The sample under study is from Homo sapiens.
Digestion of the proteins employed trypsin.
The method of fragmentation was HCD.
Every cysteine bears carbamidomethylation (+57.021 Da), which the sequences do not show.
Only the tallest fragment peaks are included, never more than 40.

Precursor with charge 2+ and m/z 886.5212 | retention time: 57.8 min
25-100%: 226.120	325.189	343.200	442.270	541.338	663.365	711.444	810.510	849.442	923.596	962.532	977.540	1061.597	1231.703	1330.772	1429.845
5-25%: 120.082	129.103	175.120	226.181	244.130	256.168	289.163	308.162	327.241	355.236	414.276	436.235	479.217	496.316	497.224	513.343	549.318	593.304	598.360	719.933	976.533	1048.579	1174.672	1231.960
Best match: DKVVVGIVLWNIFNR [0.99]
Precursor error: +7.5 ppm
Intensity explained: 87%
Cleavages seen: 13 of 14
From protein: Apoptosis-inducing factor 1, mitochondrial (AIFM1, O95831)
Protein positions: 570-584
Observed mass: 1771.028 Da
Order taken from the database: D1-K2
Annotated peaks:
Imm-F 120.082
y1 175.120
b2-18 226.120
b2 244.130
int. VVG 256.168
y2 289.163
b3-18 325.189
int. KVV 327.241
b3 343.200
int. VVVG 355.236
a4 414.276
y3 436.235
b4 442.270
a5 513.343
b5 541.338
y4 549.318
b6 598.360
y5 663.365
b7 711.444
b8 810.510
y6 849.442
b9 923.596
y7 962.532
y8 1061.597
y9 1174.672
y10 1231.703
y11 1330.772
y12 1429.845